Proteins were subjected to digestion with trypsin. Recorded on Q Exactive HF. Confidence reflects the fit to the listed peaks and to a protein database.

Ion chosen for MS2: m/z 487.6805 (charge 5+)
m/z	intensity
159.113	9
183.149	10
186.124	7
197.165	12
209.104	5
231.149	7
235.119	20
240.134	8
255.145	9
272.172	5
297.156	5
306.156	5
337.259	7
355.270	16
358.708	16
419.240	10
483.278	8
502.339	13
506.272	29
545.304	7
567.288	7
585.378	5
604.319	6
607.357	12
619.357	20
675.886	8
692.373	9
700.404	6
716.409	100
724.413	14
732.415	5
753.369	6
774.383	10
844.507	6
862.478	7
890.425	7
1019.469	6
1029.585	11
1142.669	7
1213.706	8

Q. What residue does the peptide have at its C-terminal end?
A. Arginine [R].

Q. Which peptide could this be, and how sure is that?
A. KIIFTNVGNPHALGQKPLSFPR 99%

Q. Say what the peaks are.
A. 209.104 [HA internal], 235.119 [PH internal], 255.145 [y2-17], 272.172 [y2], 306.156 [PHA internal], 337.259 [b3-18], 355.270 [b3], 358.708 [y6(2+)], 419.240 [y3], 483.278 [y13(3+)], 502.339 [b4], 506.272 [y4], 585.378 [b5-18], 604.319 [PHALGQ internal], 607.357 [y11(2+)], 619.357 [y5], 675.886 [y12(2+)], 700.404 [b6-17], 716.409 [y6], 724.413 [y13(2+)], 844.507 [y7], 1029.585 [y9], 1142.669 [y10], 1213.706 [y11]

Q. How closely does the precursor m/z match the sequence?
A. The deviation from the calculated m/z of 487.6802 is +0.7 ppm.

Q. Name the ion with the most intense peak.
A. At m/z 716.409: y6, corresponding to the last 6 residues (PLSFPR), charge 1+.